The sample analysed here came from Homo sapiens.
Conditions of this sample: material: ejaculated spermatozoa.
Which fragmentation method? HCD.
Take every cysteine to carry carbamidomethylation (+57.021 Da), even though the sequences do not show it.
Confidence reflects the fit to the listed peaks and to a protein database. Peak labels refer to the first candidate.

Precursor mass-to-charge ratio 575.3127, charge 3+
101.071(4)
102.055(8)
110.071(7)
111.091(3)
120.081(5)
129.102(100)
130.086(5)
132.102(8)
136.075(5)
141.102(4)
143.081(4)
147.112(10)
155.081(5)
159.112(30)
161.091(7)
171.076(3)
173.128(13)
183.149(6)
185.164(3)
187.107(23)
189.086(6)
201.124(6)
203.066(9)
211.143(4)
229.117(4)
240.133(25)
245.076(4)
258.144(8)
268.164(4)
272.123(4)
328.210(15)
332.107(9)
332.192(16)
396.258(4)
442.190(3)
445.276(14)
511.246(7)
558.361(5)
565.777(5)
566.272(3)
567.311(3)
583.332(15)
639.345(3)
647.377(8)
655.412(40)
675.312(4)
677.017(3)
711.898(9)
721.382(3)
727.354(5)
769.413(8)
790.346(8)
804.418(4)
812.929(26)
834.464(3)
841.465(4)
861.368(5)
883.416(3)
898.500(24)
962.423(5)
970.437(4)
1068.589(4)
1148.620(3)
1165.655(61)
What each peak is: y(1) = 147.11, y(3) = 332.19, y(4) = 445.28, y(5) = 558.36, y(6) = 655.41, y(6)++ = 328.21, y(9) = 898.50, y(12) = 1165.66, y(12)++ = 583.33, y(13)++ = 647.38, y(14)++ = 711.90, y(15)++ = 769.41, y(16)++ = 812.93, b(2) = 187.11, y(1)-H2O = 129.10, y(1)-NH3 = 130.09, y(2)-NH3 = 258.14, y(12)-NH3 = 1148.62, y(16)-NH3++ = 804.42, a(2) = 159.11, int PG = 155.08, int PL-CO = 183.15, int SD = 203.07, int PL = 211.14, int DE = 245.08, int PGI = 268.16, int SDE = 332.11, int KPGI = 396.26, int PGIGGE = 511.25, imm Q = 101.07, imm E = 102.06
Putative IDs:
1. VSDEKPGIGGEPLLGQK - 0.99
Mods: none; Monoisotopic mass: 1722.9152 Da; Share of listed intensity explained: 74%; Protein: EF-hand domain-containing family member C2 (EFHC2, Q5JST6); Residues: 36-52; Protein's organism: Homo sapiens; Residues the ladder does not order: P6-I8, G9-E11, G15-Q16